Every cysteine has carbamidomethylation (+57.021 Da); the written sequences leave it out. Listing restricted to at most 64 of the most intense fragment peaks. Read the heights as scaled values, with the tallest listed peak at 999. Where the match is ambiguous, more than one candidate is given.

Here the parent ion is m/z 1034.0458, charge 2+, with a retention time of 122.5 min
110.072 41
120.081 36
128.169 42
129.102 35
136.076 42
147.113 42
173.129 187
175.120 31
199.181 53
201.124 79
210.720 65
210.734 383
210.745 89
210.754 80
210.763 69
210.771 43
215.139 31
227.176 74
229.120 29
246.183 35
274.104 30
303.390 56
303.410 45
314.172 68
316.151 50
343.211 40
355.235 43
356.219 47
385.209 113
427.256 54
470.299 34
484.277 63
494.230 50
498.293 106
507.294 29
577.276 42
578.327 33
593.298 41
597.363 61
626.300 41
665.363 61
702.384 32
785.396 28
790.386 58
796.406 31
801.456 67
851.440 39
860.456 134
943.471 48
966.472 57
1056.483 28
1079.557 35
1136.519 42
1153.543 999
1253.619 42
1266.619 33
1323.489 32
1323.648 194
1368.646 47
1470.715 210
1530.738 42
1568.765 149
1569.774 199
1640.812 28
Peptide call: ILEAAVFGIPHEFNGEAPR (0.99)
PTMs: none; Chemical formula: C95H143N25O27; Monoisotopic mass: 2066.0585 Da; Organism: Drosophila melanogaster; Order not fixed by the main ion series: H11-E12, F13-E16, A17-P18
Peak labels:
110.072 41 [imm H]
120.081 36 [imm F]
128.169 42 [?]
129.102 35 [?]
136.076 42 [?]
147.113 42 [?]
173.129 187 [?]
175.120 31 [y_1+]
199.181 53 [a_2+]
201.124 79 [?]
210.720 65 [?]
210.734 383 [?]
210.745 89 [?]
210.754 80 [?]
210.763 69 [?]
210.771 43 [?]
215.139 31 [?]
227.176 74 [b_2+]
229.120 29 [?]
246.183 35 [?]
274.104 30 [?]
303.390 56 [?]
303.410 45 [?]
314.172 68 [LEA internal]
316.151 50 [?]
343.211 40 [y_3+]
355.235 43 [?]
356.219 47 [b_3+]
385.209 113 [LEAA internal]
427.256 54 [b_4+]
470.299 34 [a_5+]
484.277 63 [?]
494.230 50 [?]
498.293 106 [b_5+]
507.294 29 [?]
577.276 42 [y_10++]
578.327 33 [?]
593.298 41 [?]
597.363 61 [b_6+]
626.300 41 [?]
665.363 61 [?]
702.384 32 [?]
785.396 28 [y_14++]
790.386 58 [y_7+]
796.406 31 [?]
801.456 67 [b_8+]
851.440 39 [?]
860.456 134 [?]
943.471 48 [?]
966.472 57 [?]
1056.483 28 [y_9+]
1079.557 35 [?]
1136.519 42 [y_10-NH3+]
1153.543 999 [y_10+]
1253.619 42 [?]
1266.619 33 [y_11+]
1323.489 32 [?]
1323.648 194 [y_12+]
1368.646 47 [?]
1470.715 210 [y_13+]
1530.738 42 [?]
1568.765 149 [?]
1569.774 199 [y_14+]
1640.812 28 [y_15+]

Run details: The sample material stems from Drosophila melanogaster. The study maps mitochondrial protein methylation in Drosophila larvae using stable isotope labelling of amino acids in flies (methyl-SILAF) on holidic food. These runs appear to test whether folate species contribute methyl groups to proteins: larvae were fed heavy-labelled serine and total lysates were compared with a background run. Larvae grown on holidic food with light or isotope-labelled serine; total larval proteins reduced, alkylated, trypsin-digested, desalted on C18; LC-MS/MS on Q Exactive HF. The protease used was trypsin. Spectra were acquired by HCD fragmentation.